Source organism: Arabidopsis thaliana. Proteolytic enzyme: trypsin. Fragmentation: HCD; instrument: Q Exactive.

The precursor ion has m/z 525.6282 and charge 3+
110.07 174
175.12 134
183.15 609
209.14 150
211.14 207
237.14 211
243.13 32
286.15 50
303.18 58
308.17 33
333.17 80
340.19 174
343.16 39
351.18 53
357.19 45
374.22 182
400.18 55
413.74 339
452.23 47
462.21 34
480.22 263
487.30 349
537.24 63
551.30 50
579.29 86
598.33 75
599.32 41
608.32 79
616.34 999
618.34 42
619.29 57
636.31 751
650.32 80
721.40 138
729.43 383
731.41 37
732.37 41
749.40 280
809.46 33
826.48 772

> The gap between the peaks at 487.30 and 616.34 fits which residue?
The gap is 129.04, which matches glutamate (E), residue mass 129.04.

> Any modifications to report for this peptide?
Modifications to report: none.

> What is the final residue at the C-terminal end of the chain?
Residue: arginine (R).

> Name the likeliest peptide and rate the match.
{"HVNEVGIPIEIAQR": 0.99}

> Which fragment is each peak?
y1 at 175.12, y2 at 303.18, y3 at 374.22, y4 at 487.30, y5 at 616.34, y6 at 729.43, y7 at 826.48, y7++ at 413.74, b2 at 237.14, b3 at 351.18, b4 at 480.22, b5 at 579.29, b6 at 636.31, b7 at 749.40, y2-NH3 at 286.15, y3-NH3 at 357.19, y5-H2O at 598.33, y7-NH3 at 809.46, b3-H2O at 333.17, b4-H2O at 462.21, b6-NH3 at 619.29, b7-NH3 at 732.37, a2 at 209.14, a4 at 452.23, a5 at 551.30, a6 at 608.32, a7 at 721.40, internal IP-CO at 183.15, internal IP at 211.14, internal IE at 243.13, internal PIE at 340.19, internal VNE at 343.16, internal NEVG at 400.18, imm(H) at 110.07

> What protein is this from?
DNA-directed RNA polymerase V subunit 1 (NRPE1, Q5D869), residues 335 to 348 (not unique: other genes encoding it, 5).

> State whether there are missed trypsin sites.
No, none.

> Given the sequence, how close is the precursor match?
The m/z calculates to 525.6265, so the error is +3.3 ppm.

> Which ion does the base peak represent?
Ion y5 is the peak at m/z 616.34: the last 5 residues (EIAQR), charge 1+.